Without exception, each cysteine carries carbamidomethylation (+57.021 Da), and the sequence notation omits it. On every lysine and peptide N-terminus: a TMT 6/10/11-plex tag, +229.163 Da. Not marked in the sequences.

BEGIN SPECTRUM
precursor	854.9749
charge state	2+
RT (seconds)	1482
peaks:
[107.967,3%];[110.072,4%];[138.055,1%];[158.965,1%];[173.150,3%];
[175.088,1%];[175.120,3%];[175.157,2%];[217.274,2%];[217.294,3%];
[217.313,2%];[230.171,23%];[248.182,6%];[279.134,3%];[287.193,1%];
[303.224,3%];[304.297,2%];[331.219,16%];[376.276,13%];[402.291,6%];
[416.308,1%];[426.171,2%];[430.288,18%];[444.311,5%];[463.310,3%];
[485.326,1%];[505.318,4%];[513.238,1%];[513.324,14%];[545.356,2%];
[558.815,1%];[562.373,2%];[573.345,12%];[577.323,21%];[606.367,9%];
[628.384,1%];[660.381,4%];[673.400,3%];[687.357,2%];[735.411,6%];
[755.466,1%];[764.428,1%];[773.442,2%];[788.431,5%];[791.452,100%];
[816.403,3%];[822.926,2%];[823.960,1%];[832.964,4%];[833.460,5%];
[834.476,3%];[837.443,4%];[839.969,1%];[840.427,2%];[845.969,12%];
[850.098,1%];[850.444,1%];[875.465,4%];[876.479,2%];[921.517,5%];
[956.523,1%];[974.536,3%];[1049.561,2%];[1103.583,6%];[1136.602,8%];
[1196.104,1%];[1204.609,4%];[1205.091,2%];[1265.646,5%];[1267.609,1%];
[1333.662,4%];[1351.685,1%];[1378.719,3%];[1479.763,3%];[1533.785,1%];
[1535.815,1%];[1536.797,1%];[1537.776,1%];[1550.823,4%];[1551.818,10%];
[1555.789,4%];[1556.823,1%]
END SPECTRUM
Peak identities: tag ion at 230.171, a1 at 303.224, b1 at 331.219, y1 at 376.276, a2 at 416.308, y2 at 505.318, a3 at 545.356, b3 at 573.345, y3 at 606.367, b4 at 660.381, y4 at 735.411, b5 at 788.431, y5 at 834.476, precursor-H2O(2+) at 845.969, b6 at 875.465, y6 at 921.517, b7-H2O at 956.523, b7 at 974.536, y7 at 1049.561, b8 at 1103.583, y8 at 1136.602, b9 at 1204.609, y9 at 1265.646, b10 at 1333.662, y10 at 1378.719
Assignment: TLESQSVETEK
Match confidence: very high, 99%
PTMs: only the fixed ones; Error: +3.3 ppm

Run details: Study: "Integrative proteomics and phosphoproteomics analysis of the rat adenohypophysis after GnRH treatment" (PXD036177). Organism: Rattus norvegicus. Conditions of this sample: material: adenohypophysis; multiplexed conditions: negative control and GnRH (gonadorelin) treated. Enzyme: trypsin. The measurements used Q Exactive HF as the mass spectrometer and HCD for fragmentation.